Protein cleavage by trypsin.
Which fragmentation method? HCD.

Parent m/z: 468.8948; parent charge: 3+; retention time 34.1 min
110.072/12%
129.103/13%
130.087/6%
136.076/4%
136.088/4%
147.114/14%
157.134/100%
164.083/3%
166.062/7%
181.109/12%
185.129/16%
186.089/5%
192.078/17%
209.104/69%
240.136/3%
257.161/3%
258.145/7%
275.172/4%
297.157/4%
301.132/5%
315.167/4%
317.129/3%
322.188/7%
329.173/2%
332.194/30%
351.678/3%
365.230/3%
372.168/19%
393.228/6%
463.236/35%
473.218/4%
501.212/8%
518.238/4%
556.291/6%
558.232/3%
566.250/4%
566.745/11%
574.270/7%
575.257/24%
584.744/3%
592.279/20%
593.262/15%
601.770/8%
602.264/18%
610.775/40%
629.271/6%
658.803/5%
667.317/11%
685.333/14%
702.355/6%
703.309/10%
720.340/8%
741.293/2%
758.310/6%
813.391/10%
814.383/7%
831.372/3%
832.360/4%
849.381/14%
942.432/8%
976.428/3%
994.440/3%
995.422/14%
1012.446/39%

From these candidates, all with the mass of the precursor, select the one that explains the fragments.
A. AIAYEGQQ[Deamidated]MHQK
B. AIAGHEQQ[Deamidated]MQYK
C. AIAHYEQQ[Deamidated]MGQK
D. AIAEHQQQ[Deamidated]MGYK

Option C. Matches among the b and y ions: 6 for A, 5 for B, 17 for C and 5 for D.

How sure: 99%
Peaks accounted for:
| m/z | ion |
|---|---|
| 110.07 | immonium H |
| 129.10 | y1-H2O |
| 130.09 | y1-NH3 |
| 136.08 | immonium Y |
| 147.11 | y1 |
| 157.13 | a2 |
| 181.11 | internal AH-CO |
| 185.13 | b2 |
| 186.09 | internal GQ |
| 209.10 | internal AH |
| 257.16 | y2-H2O |
| 258.15 | y2-NH3 |
| 275.17 | y2 |
| 301.13 | internal HY |
| 315.17 | y3-NH3 |
| 317.13 | internal MGQ |
| 322.19 | internal IAH |
| 332.19 | y3 |
| 365.23 | a4 |
| 372.17 | internal AHY |
| 393.23 | b4 |
| 463.24 | y4 |
| 501.21 | internal AHYE |
| 556.29 | b5 |
| 558.23 | internal HYEQ |
| 566.25 | y9-H2O++ |
| 566.75 | y9-NH3++ |
| 575.26 | y9++ |
| 592.28 | y5 |
| 601.77 | y10-H2O++ |
| 602.26 | y10-NH3++ |
| 610.78 | y10++ |
| 658.80 | y11-NH3++ |
| 667.32 | y11++ |
| 685.33 | b6 |
| 703.31 | y6-NH3 |
| 720.34 | y6 |
| 813.39 | b7 |
| 831.37 | y7-H2O |
| 832.36 | y7-NH3 |
| 849.38 | y7 |
| 942.43 | b8 |
| 994.44 | y8-H2O |
| 995.42 | y8-NH3 |
| 1012.45 | y8 |